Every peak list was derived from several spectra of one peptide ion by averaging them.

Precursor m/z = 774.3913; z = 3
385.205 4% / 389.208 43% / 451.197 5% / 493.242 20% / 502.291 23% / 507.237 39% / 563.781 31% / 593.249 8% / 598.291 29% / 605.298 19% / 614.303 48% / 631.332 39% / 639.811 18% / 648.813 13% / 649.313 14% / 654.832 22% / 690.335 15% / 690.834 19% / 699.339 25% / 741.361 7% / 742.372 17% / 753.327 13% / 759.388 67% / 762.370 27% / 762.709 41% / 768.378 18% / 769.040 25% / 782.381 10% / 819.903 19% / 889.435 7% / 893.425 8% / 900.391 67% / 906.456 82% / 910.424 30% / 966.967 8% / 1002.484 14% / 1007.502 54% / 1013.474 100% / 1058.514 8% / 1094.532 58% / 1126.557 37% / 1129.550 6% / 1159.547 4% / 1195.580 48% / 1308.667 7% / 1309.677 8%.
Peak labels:
y4 389.208
y5 502.291
y6 631.332
y7 759.388
y8 906.456
y9 1007.502
y10 1094.532
y11 1195.580
y11²⁺ 598.291
y12 1308.667
y12²⁺ 654.832
b7 753.327
b8 900.391
b9 1013.474
b9²⁺ 507.237
b10 1126.557
b10²⁺ 563.781
b11²⁺ 614.303
b16²⁺ 910.424
b17²⁺ 966.967
b18²⁺ 1002.484
y8-NH3 889.435
b11-H2O²⁺ 605.298
b12-H2O²⁺ 648.813
b12-NH3²⁺ 649.313
b13-H2O²⁺ 699.339
parent-H2O³⁺ 768.378
y12+i 1309.677
Assignment: IAMNHADFIITSTFQEIAGNK
P(correct): 99%
Modifications: none | Formula: C103H161N27O32S | Theoretical neutral mass: 2320.1522 Da | Protein's organism: Zea mays | Order not fixed by the main ion series: I1-D7, G19-K21

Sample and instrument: The sample is from Zea mays. Fragmentation: CID.